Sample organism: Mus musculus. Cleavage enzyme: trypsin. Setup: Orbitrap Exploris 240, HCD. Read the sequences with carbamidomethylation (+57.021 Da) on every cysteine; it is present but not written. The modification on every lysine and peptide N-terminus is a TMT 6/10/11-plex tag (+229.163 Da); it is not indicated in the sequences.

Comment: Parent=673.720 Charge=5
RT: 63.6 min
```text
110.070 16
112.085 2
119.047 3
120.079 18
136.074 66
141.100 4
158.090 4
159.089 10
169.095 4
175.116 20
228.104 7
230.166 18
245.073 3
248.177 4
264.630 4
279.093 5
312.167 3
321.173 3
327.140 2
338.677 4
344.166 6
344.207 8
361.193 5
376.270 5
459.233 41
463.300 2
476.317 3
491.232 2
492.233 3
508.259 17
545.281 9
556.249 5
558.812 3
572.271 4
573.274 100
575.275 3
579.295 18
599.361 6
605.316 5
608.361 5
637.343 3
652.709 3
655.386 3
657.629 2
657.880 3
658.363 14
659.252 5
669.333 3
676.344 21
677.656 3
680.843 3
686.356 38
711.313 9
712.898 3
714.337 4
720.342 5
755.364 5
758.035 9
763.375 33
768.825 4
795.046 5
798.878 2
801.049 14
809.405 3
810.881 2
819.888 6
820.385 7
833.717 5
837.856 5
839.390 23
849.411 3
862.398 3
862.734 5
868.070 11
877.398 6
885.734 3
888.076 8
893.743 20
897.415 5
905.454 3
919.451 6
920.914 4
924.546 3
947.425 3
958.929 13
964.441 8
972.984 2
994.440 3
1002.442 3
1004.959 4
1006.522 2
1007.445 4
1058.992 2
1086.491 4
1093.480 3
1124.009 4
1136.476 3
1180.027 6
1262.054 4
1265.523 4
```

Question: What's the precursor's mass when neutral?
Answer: 3363.564 Da; that is (m/z − 1.00728) times 5.

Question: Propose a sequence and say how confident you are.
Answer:
#1 NDNIYDELQKHDREEEDSPAFWR (confidence 99%)

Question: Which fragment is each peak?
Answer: immonium H = 110.070, immonium R-NH3 = 112.085, immonium F = 120.079, immonium Y = 136.074, int PA-CO = 141.100, y1-NH3 = 158.090, immonium W = 159.089, int PA = 169.095, y1 = 175.116, intact tag = 230.166, int DE = 245.073, int YD = 279.093, y5++ = 338.677, y2-NH3 = 344.166, b1 = 344.207, y2 = 361.193, b2 = 459.233, y3-NH3 = 491.232, y3 = 508.259, a3 = 545.281, b3-NH3 = 556.249, b3 = 573.274, y4 = 579.295, a4 = 658.363, b4-NH3 = 669.333, y5 = 676.344, y14+++ = 677.656, b4 = 686.356, y11++ = 711.313, y15+++ = 720.342, y16+++ = 758.035, y6 = 763.375, y12++ = 768.825, y17+++ = 801.049, y18+++ = 839.390, b5 = 849.411, b17+++ = 868.070, y19+++ = 893.743, b6 = 964.441, y8 = 1007.445, b7 = 1093.480, y9 = 1136.476, y10 = 1265.523

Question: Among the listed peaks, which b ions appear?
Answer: b1, b2, b3, b4, b5, b6, b7 and b17.